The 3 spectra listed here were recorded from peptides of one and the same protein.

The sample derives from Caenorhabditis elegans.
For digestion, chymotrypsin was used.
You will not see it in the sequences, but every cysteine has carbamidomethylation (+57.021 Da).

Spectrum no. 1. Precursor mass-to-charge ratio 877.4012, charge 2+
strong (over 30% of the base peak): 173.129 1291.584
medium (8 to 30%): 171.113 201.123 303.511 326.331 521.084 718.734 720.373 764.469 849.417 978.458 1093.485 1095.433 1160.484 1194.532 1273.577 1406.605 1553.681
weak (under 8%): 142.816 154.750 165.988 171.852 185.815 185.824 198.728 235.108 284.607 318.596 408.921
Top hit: SIFDPTDEEARTEML
Confidence in the match: very strong
Matched peaks: {"y6": 720.37, "y7": 849.42, "y8": 978.46, "y9": 1093.49, "y10": 1194.53, "y11": 1291.58, "y12": 1406.61, "y13": 1553.68, "b2": 201.12, "y11-H2O": 1273.58, "a2": 173.13}

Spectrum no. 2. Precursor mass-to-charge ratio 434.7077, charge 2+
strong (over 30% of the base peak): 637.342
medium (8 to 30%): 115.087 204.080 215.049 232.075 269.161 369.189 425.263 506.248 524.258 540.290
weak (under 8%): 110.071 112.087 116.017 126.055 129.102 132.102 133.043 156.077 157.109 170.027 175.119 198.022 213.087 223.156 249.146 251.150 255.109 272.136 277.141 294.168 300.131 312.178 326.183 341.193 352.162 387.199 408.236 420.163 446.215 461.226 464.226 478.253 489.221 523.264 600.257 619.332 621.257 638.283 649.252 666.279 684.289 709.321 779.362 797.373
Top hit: ACPDRHL
Confidence in the match: very strong
Matched peaks: {"y1": 132.10, "y2": 269.16, "y3": 425.26, "y4": 540.29, "y5": 637.34, "y6": 797.37, "b2": 232.08, "b5": 600.26, "y2-H2O": 251.15, "y3-NH3": 408.24, "y4-NH3": 523.26, "y5-H2O": 619.33, "y6-H2O": 779.36, "a2": 204.08, "internal-PD": 213.09, "internal-DR": 272.14, "internal-RH": 294.17, "internal-PDR": 369.19, "internal-PDRH": 506.25, "immonium H": 110.07, "immonium R-NH3": 112.09, "immonium C(cam)": 133.04}

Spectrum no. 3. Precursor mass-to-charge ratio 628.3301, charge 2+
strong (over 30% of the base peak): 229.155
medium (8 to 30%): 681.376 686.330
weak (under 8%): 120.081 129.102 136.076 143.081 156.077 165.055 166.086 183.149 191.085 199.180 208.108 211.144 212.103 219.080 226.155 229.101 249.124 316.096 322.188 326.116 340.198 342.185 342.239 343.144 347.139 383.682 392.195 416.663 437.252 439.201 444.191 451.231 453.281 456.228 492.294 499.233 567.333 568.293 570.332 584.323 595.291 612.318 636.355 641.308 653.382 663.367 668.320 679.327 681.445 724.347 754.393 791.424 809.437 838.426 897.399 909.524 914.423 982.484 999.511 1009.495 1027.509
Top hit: SMQPKNPMLPL
Confidence in the match: very strong
Matched peaks: {"y2": 229.16, "y3": 342.24, "y5": 570.33, "y8": 909.52, "b2": 219.08, "b3": 347.14, "b4": 444.19, "b6": 686.33, "b7²⁺": 392.20, "b8": 914.42, "b9": 1027.51, "y2-H2O": 211.14, "b6-H2O": 668.32, "b7-NH3²⁺": 383.68, "b8-NH3": 897.40, "b9-H2O": 1009.50, "a2": 191.09, "a9": 999.51, "internal-NP": 212.10, "internal-PK": 226.16, "internal-PM": 229.10, "internal-PKN": 340.20, "internal-PML": 342.19, "internal-NPM": 343.14, "internal-PKNP": 437.25, "internal-NPML": 456.23, "internal-PKNPM": 568.29, "internal-PKNPML": 681.38}

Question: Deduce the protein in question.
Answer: Hydroxyacid-oxoacid transhydrogenase, mitochondrial (hphd-1, Q9U2M4).

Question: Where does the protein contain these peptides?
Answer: SMQPKNPMLPL (168-178), SIFDPTDEEARTEML (294-308), ACPDRHL (372-378).

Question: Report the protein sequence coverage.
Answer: 7% of the protein: 33 of 465 residues.